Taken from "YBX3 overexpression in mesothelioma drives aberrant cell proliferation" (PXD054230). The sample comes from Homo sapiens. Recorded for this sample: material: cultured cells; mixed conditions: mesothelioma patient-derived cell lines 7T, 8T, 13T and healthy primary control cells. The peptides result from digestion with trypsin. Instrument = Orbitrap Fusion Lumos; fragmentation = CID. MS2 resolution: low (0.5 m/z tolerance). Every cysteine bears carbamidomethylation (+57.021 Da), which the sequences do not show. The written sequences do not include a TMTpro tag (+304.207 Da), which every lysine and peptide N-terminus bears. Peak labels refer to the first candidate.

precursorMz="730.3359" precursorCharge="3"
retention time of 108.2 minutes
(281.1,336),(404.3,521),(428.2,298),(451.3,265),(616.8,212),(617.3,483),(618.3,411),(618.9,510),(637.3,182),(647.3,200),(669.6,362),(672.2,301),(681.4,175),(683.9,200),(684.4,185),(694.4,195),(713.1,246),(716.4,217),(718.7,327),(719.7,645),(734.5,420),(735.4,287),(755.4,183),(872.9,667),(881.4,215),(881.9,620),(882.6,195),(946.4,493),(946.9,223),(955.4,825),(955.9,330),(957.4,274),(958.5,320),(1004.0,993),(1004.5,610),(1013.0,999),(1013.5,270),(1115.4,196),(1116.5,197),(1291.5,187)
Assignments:
y2	281.1
y3	428.2
y5	672.2
y8	957.4
y10	1115.4
b1	404.3
b3	647.3
b4	734.5
b10^2	617.3
b15^2	881.9
b16^2	955.4
b4-H2O	716.4
First choice: VWGSPGGEGTGDLDEFDF, probability 90%
Elemental formula: C92[13C]7H138N20[15N]2O34 | Calculated monoisotopic mass: 2187.9921 Da | Precursor mass error: -2.9 ppm | Measured neutral mass: 2187.986 Da